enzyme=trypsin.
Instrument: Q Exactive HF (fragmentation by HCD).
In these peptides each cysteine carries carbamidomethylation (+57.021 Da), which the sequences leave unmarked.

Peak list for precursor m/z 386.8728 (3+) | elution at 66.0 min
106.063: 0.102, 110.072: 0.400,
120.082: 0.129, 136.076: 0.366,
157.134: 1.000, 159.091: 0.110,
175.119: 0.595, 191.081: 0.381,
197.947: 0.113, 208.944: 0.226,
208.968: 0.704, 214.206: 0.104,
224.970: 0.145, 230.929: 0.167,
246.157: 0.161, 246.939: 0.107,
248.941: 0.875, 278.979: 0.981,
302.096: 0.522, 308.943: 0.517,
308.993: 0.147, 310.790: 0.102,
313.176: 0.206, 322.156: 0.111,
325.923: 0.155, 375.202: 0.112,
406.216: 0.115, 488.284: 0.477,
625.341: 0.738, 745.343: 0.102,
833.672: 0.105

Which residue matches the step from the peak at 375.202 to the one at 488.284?
The residue matching the gap of 113.082 is leucine or isoleucine (L/I), residue mass 113.084.

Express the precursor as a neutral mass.
In daltons, 1157.597, from (m/z − 1.00728) × 3.

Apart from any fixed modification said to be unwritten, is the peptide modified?
No.

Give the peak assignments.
{"175.12": "y1 +R", "246.16": "y2 +A", "375.20": "y3 +E", "488.28": "y4 +I", "625.34": "y5 +H", "313.18": "y5++", "406.22": "y6++ +W", "157.13": "a2", "110.07": "H immonium", "136.08": "Y immonium", "159.09": "W immonium"}

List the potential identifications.
ALYWHIEAR - firm

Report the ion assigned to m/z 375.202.
Ion y3 is the peak at m/z 375.202: the last 3 residues (EAR), charge 1+.

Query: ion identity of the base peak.
m/z 157.134, ion a2, the first 2 residues (AL), charge 1+, minus CO.

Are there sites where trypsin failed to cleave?
Missed sites: 0.